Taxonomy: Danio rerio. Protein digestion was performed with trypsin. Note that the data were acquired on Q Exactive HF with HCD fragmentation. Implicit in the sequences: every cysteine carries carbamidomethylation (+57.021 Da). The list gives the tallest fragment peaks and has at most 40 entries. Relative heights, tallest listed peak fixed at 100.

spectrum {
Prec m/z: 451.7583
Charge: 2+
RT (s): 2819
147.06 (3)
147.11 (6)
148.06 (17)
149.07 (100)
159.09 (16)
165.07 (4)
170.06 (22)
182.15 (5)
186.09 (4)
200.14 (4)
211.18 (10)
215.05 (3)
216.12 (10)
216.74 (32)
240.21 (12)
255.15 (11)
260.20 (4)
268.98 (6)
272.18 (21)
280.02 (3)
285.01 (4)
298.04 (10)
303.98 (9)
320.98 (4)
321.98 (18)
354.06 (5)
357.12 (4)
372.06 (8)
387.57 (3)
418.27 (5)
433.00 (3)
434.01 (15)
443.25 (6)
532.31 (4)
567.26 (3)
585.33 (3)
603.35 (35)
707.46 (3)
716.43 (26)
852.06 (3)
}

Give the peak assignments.
147.11 -> y1, 159.09 -> W immonium, 260.20 -> y2, 272.18 -> a2, 418.27 -> y4, 443.25 -> parent-NH3++, 532.31 -> y5, 603.35 -> y6, 716.43 -> y7

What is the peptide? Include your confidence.
WLANGTLK (confidence 99%)

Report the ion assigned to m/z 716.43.
m/z 716.43 corresponds to y7, i.e. the last 7 residues (LANGTLK), charge 1+.

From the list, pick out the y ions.
y1, y2, y4, y5, y6 and y7.

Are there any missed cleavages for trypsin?
Count: 0.